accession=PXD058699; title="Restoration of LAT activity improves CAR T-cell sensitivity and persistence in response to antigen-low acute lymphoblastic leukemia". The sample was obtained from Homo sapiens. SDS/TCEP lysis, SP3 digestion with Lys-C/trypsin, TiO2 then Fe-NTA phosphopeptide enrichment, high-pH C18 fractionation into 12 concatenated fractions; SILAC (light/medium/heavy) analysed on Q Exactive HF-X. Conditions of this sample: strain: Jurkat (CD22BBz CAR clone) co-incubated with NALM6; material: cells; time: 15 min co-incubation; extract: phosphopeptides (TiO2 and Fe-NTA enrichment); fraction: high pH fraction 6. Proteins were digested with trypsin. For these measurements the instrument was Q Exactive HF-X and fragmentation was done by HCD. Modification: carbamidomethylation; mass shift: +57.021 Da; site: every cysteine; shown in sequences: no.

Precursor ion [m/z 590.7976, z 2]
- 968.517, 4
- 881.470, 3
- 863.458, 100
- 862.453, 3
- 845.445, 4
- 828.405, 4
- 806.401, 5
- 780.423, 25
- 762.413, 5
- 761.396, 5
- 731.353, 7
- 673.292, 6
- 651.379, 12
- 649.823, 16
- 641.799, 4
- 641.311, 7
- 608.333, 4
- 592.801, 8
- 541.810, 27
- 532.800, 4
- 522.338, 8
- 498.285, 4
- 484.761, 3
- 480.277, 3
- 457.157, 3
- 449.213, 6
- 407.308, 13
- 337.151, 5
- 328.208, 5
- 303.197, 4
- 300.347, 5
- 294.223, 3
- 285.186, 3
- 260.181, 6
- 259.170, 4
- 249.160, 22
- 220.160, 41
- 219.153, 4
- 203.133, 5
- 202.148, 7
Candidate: SK[+4.0251]T[+79.9663]EEDILR[+6.0201]
Certainty: 0.65
Other candidates: S[+79.9663]K[+4.0251]TEEDILR[+6.0201] [0.30]
The doubt is over which residue is modified.
Species: Homo sapiens
Peak assignments (best match): 202.15 is b2-H2O, 203.13 is b2-NH3, 220.16 is b2, 294.22 is y2, 303.20 is b3-H3PO4, 407.31 is y3, 522.34 is y4, 541.81 is p-H3PO4(2+), 651.38 is y5, 762.41 is y6-H2O, 780.42 is y6, 863.46 is y7-H3PO4